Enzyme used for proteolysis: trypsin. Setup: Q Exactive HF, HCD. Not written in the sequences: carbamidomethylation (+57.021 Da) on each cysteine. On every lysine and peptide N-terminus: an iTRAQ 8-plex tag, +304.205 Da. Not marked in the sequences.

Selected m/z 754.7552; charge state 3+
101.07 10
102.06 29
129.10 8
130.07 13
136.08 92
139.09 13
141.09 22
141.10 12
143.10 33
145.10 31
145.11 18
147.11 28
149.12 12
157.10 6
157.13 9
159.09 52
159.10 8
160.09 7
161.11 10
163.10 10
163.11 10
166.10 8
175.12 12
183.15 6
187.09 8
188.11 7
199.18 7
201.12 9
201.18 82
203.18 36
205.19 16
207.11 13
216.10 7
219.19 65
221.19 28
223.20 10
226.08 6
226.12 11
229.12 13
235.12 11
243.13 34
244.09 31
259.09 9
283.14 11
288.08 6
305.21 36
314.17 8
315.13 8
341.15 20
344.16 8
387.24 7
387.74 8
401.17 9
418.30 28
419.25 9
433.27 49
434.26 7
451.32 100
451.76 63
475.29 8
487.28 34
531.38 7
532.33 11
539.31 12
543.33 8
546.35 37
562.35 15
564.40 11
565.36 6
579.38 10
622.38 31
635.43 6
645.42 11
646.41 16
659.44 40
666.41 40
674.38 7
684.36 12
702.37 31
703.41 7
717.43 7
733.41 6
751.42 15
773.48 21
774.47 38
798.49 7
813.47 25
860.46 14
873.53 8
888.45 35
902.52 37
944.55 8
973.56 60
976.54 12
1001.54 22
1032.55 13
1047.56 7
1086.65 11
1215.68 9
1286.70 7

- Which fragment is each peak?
  101.07 is imm. Q, 102.06 is imm. E, 136.08 is imm. Y, 305.21 is intact tag, 314.17 is int. EAL, 315.13 is int. NEA, 433.27 is b1, 451.32 is y1, 546.35 is b2, 562.35 is y2-NH3, 579.38 is y2, 659.44 is b3, 666.41 is y3, 773.48 is b4, 813.47 is y4, 902.52 is b5, 973.56 is b6, 976.54 is y5, 1047.56 is y6, 1086.65 is b7, 1215.68 is b8, 1286.70 is b9

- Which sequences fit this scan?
  QIINEALEAYFSQK 0.99

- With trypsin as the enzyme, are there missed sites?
  No site was missed.

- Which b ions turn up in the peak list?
  b1, b2, b3, b4, b5, b6, b7, b8 and b9.

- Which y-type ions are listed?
  y1, y2, y3, y4, y5 and y6.